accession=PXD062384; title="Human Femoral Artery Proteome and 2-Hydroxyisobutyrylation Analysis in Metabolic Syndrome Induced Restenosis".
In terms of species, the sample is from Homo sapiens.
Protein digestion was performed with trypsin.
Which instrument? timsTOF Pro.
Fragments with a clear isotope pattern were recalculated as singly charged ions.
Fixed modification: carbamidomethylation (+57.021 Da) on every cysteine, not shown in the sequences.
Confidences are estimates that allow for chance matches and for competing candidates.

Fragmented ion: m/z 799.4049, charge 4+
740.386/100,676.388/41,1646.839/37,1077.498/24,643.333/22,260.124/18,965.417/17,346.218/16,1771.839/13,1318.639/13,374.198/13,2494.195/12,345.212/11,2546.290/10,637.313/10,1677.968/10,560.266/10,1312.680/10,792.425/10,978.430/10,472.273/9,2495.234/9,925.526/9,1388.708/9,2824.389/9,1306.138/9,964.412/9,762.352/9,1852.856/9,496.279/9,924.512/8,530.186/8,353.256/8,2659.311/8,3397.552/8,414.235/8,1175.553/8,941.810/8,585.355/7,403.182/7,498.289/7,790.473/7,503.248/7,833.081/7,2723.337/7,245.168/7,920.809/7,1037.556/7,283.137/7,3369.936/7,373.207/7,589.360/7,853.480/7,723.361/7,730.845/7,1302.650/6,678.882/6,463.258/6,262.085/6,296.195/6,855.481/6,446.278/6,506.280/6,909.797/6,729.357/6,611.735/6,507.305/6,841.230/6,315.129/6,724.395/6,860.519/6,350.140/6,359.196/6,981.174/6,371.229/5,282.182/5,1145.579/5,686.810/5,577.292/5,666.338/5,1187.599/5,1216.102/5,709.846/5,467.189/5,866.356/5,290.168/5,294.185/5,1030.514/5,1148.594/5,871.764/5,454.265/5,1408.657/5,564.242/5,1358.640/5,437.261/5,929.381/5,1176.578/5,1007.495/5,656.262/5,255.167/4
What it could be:
- TTGIVLDSGD(-18.01)GVTHNVPIYEGYALPHAIM(+15.99)R	0.25
- TTGIVLD(-18.01)SGDGVTHNVPIYEGYALPHAIM(+15.99)R	0.25
- TTGIVLDS(-18.01)GDGVTHNVPIYEGYALPHAIM(+15.99)R	0.20
- TTGIVLDSGDGVT(-18.01)HNVPIYEGYALPHAIM(+15.99)R	0.10
The doubt is over which residue is modified.
Matched peaks (top candidate):
- b3, 260.124
- ALP internal, 282.182
- a4, 345.212
- TGIV internal, 371.229
- b4, 373.207
- b5-H2O, 454.265
- b5, 472.273
- PIYE internal, 503.248
- y4, 506.280
- b6, 585.355
- y11++, 637.313
- y5, 643.333
- y17+++, 666.338
- y6-CH4SO, 676.388
- y12-H2O++, 709.846
- y6-NH3, 723.361
- y6, 740.386
- y7, 853.480
- b27+++, 920.809
- y8, 924.512
- b29+++, 1007.495
- y14, 1646.839
- y23, 2495.234
- y25-CH4SO, 2659.311
- y25, 2723.337